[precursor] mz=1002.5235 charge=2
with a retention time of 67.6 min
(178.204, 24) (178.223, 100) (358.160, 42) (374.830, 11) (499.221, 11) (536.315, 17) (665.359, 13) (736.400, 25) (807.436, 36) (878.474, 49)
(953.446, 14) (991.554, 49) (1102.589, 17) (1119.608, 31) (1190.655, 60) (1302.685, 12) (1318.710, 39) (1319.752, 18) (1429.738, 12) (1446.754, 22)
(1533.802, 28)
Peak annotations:
y3 +K[GG]FK	536.315
y4 +E	665.359
y5 +A	736.400
y6 +A	807.436
y7 +A	878.474
y8 +L	991.554
y9 +Q	1119.608
y10 +A	1190.655
y11 +Q	1318.710
y12 +Q	1446.754
y13 +S	1533.802
b3 +IED	358.160
y9-NH3	1102.589
y12-NH3	1429.738
Best match: IEDLSQQAQLAAAEK[GG]FK [0.99]
Modified residues: a diglycine remnant of ubiquitin on K15
Formula: C87H142N24O30
Calculated mass: 2003.0324 Da
Matched intensity: 70%
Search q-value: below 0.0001
Protein: Nascent polypeptide-associated complex subunit alpha (NACA, Q13765)
Protein positions: 128-144
Taxon: Homo sapiens

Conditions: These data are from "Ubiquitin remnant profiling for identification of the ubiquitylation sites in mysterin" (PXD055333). Material from Homo sapiens was analysed. Conditions of this sample: strain: HEK293T; material: cells; genotype: mysterin ATPase mutant (K2426A/K2775A) overexpression; extract: K-ε-GG ubiquitin remnant peptide enrichment. Protease: trypsin. Instrument = Orbitrap Fusion Lumos; fragmentation = HCD.